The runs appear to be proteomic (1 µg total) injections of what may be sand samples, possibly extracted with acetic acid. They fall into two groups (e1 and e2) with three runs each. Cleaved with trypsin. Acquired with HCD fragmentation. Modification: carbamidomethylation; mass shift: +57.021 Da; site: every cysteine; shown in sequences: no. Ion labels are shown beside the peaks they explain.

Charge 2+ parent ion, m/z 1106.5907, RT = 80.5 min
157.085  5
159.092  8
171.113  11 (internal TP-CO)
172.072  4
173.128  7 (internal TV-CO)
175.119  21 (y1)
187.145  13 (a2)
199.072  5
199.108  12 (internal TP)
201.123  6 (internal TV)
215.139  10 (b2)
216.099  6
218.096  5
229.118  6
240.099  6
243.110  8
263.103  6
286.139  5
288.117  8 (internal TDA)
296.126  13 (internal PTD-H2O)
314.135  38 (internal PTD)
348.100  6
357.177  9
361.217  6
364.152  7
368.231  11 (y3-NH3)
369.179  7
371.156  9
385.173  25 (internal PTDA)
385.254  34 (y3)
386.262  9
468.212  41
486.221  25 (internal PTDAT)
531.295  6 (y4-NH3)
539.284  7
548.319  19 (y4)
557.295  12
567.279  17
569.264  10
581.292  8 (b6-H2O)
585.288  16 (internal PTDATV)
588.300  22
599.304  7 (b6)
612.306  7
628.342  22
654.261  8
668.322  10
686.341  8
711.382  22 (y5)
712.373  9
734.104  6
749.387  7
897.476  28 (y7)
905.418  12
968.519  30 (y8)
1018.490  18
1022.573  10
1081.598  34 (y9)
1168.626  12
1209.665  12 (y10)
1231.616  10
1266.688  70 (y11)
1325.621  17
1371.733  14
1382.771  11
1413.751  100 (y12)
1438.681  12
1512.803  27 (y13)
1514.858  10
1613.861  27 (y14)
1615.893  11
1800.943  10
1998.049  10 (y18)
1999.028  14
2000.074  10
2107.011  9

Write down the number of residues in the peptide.
It has 20 residues.

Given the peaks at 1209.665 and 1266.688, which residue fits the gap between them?
The separation is 57.023, consistent with glycine (G) at residue mass 57.021.

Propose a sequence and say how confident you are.
ITPTDATVFGQLASVYYPLR
Confidence: very high
Other possibilities: -

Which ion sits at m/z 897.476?
The peak at m/z 897.476 is the ion y7, which here means the last 7 residues (SVYYPLR), charge 1+.